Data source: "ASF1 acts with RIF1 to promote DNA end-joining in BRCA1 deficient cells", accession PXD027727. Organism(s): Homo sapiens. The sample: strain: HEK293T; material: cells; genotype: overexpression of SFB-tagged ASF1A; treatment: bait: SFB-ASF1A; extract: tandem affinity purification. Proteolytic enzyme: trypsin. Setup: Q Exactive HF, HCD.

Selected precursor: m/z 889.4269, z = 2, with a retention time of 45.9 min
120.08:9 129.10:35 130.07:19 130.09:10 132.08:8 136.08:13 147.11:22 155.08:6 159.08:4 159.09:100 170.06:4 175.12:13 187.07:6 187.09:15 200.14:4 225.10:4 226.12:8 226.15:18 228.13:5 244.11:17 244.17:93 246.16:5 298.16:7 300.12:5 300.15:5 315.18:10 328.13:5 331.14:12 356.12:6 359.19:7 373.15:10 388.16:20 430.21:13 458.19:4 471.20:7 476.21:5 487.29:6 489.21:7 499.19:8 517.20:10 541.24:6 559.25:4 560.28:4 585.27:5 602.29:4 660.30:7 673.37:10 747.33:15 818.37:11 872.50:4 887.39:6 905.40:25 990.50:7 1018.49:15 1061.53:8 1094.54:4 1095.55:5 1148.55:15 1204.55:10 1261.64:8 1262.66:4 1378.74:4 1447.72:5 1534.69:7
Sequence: SGWGELSASTEWKDPK, probability 99%
Modifications: none; Molecular formula: C79H116N20O27; Calculated mass: 1776.8319 Da; Precursor error: +4.1 ppm; Share of listed intensity explained: 61%; Bonds covered: 11 of 15; Species: Homo sapiens; Order not shown by the fragments: S1-W3, S9-E11
Ions assigned:
120.08 9 unassigned
129.10 35 y1-H2O
130.07 19 unassigned
130.09 10 y1-NH3
132.08 8 unassigned
136.08 13 unassigned
147.11 22 y1
155.08 6 unassigned
159.08 4 internal SA
159.09 100 immonium W
170.06 4 unassigned
175.12 13 unassigned
187.07 6 internal GE
187.09 15 unassigned
200.14 4 unassigned
225.10 4 unassigned
226.12 8 unassigned
226.15 18 y2-H2O
228.13 5 unassigned
244.11 17 internal GW
244.17 93 y2
246.16 5 unassigned
298.16 7 unassigned
300.12 5 unassigned
300.15 5 unassigned
315.18 10 internal WK
328.13 5 unassigned
331.14 12 b3
356.12 6 unassigned
359.19 7 y3
373.15 10 internal WGE
388.16 20 b4
430.21 13 internal WKD
458.19 4 unassigned
471.20 7 unassigned
476.21 5 unassigned
487.29 6 y4
489.21 7 unassigned
499.19 8 b5-H2O
517.20 10 b5
541.24 6 unassigned
559.25 4 internal EWKD
560.28 4 unassigned
585.27 5 unassigned
602.29 4 unassigned
660.30 7 unassigned
673.37 10 y5
747.33 15 unassigned
818.37 11 unassigned
872.50 4 unassigned
887.39 6 unassigned
905.40 25 unassigned
990.50 7 y8
1018.49 15 unassigned
1061.53 8 y9
1094.54 4 unassigned
1095.55 5 unassigned
1148.55 15 y10
1204.55 10 unassigned
1261.64 8 y11
1262.66 4 unassigned
1378.74 4 unassigned
1447.72 5 y13
1534.69 7 b14